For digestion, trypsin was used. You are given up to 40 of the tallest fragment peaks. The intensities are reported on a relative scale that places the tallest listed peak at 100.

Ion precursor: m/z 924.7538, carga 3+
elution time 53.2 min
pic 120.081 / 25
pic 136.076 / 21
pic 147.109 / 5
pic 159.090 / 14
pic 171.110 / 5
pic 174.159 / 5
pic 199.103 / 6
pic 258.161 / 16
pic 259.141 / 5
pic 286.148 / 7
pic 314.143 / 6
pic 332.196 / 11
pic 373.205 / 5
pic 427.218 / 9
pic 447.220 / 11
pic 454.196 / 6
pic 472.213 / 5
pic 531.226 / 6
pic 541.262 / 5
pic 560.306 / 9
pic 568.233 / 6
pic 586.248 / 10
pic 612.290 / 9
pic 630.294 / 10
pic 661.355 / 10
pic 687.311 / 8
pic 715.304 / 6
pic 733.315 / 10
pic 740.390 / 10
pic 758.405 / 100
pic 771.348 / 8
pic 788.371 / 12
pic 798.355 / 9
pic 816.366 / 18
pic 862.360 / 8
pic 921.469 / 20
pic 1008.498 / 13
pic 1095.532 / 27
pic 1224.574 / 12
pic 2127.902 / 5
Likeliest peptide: WVGETGWPTDGTNFESSYPTLDNAK, very high, 99%
Modifications: none | Elemental formula: C124H174N30O43 | Calculated mass: 2771.2351 Da | Error: +1.6 ppm | Matched intensity: 76% | Bonds covered: 12 of 24 | Measured neutral mass: 2771.240 Da | Residues whose order the peaks leave open: W1-E4, T5-G6, P8-F14, N23-K25
Peak annotations:
ion	m/z
y3 +NAK	332.20
y4 +D	447.22
y5 +L	560.31
y6 +T	661.36
y7 +P	758.41
y8 +Y	921.47
y9 +S	1008.50
y10 +S	1095.53
y11 +E	1224.57
b4	472.21
b6 +TG	630.29
b7 +W	816.37
y7-18	740.39
b7-18	798.36
a2	258.16
a7	788.37
internal PTLD	427.22
internal PTLDN	541.26
internal PTDGTN	586.25
imm F	120.08
imm Y	136.08
imm W	159.09